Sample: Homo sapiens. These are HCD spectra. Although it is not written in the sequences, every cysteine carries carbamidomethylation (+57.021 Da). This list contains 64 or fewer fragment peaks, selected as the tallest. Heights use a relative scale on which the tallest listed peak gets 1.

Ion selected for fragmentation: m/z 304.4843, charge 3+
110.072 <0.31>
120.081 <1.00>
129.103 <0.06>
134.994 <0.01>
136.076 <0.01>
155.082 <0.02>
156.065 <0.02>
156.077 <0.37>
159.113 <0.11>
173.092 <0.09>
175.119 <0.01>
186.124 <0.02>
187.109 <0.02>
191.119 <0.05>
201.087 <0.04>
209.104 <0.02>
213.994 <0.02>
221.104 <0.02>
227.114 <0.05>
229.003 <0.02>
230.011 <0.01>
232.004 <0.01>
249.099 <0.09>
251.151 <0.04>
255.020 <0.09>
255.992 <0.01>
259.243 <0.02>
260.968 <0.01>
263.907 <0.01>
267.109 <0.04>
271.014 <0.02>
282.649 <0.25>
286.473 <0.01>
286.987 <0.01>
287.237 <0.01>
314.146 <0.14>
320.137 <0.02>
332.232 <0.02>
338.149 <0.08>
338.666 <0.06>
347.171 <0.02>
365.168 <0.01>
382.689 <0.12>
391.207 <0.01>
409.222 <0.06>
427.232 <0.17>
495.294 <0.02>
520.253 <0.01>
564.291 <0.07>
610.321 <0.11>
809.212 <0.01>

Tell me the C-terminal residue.
Histidine, H.

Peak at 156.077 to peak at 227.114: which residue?
Spacing 71.037 -> alanine (A), residue mass 71.037.

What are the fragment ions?
y1 +H 156.08 | y2 +A 227.11 | y3 +S 314.15 | y4 +L 427.23 | y5 +H 564.29 | y5^2 282.65 | y6^2 +E 347.17 | y7^2 +A 382.69 | y2-18 209.10 | y4-18 409.22 | a2 191.12 | int(AE-28) 173.09 | int(AE) 201.09 | int(EH-18) 249.10 | int(HL) 251.15 | int(EH) 267.11 | int(AEH-18) 320.14 | int(AEH) 338.15 | imm(H) 110.07 | imm(F) 120.08

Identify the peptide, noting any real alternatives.
1) FAEHLSAH 99%

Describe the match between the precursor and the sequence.
Computed m/z 304.4838, giving +1.5 ppm error.

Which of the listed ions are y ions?
y1, y2, y3, y4, y5, y6 and y7.

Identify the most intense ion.
The signal at m/z 120.081 is annotated imm(F): the immonium ion of phenylalanine.